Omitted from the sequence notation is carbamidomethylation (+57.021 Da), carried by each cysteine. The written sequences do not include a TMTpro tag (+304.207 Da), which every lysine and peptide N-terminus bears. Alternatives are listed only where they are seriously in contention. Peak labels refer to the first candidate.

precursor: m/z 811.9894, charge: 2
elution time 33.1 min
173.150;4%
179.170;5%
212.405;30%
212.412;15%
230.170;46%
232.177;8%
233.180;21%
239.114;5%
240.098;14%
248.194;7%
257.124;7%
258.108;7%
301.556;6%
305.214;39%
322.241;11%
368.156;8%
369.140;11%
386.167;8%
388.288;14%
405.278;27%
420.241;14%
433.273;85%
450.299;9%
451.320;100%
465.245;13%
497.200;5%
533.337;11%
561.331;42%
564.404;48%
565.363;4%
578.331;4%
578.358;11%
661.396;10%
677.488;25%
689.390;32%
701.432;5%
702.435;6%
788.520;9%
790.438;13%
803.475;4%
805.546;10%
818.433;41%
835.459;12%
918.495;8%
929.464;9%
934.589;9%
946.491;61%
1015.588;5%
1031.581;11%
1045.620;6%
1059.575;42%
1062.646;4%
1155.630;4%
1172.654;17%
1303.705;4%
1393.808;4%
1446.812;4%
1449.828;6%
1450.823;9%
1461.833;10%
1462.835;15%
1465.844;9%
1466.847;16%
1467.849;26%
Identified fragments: 451.320 is y1 +K | 564.404 is y2 +L | 677.488 is y3 +L | 805.546 is y4 +Q | 934.589 is y5 +E | 1062.646 is y6 +Q | 433.273 is b1 +Q | 561.331 is b2 +Q | 689.390 is b3 +Q | 818.433 is b4 +E | 946.491 is b5 +Q | 1059.575 is b6 +L | 1172.654 is b7 +L | 788.520 is y4-NH3 | 1045.620 is y6-NH3 | 929.464 is b5-NH3 | 1155.630 is b7-NH3 | 405.278 is a1 | 533.337 is a2 | 661.396 is a3 | 790.438 is a4 | 918.495 is a5 | 1031.581 is a6 | 803.475 is prec-NH3 2+ | 240.098 is internal-QE-H2O | 257.124 is internal-QQ | 258.108 is internal-QE | 368.156 is internal-QQE-H2O | 386.167 is internal-QQE | 305.214 is intact tag
Suggested sequence: QQQEQLLK
Assignment confidence: almost certain
Modifications: only the fixed ones
Elemental formula: C59[13C]14H125N15[15N]4O21
Precursor mass error: -0.4 ppm
Explained intensity: 66%
Bond coverage: 7 of 7
Precursor neutral mass: 1621.964 Da

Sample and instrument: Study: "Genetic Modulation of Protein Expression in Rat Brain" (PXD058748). Sample species: Rattus norvegicus. Conditions of this sample: material: whole brain. Proteins were cut into peptides with trypsin. MS instrument: Orbitrap Fusion | fragmentation: HCD.